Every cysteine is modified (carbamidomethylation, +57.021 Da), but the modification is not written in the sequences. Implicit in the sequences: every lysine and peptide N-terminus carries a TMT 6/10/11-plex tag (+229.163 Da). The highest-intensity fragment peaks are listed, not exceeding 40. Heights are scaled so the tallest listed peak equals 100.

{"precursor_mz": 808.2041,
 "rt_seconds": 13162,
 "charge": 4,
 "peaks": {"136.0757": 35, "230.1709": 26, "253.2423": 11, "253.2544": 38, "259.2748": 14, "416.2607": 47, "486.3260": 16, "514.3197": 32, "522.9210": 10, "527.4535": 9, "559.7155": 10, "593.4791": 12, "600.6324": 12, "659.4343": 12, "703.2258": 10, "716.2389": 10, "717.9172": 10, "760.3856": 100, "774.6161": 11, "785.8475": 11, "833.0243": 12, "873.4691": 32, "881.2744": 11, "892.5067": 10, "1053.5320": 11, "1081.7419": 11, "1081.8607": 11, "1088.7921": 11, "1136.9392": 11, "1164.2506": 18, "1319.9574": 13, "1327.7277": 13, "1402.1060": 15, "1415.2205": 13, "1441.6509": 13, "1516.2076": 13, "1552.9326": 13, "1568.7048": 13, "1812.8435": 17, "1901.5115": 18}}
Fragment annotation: {"416.2607": "y4", "1552.9326": "y12", "514.3197": "b4", "760.3856": "b6", "873.4691": "b7", "486.3260": "a4", "136.0757": "immonium Y", "230.1709": "cleaved tag"}
What it could be:
1. AGGVMDIYTALQEVLKTSLIHDGLAR, 0.60
2. none of these, 0.40
Measured neutral mass: 3228.787 Da

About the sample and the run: Taxonomy: Mytilus galloprovincialis. Conditions of this sample: material: oocytes; multiplexed conditions: seawater control, DMSO 1.5 M, ethylene glycol 1.5 M, each cryoprotectant with flash freezing or monitored slow freezing; fraction: 8. Digestion protease: trypsin. Spectra were acquired on LTQ Orbitrap Elite.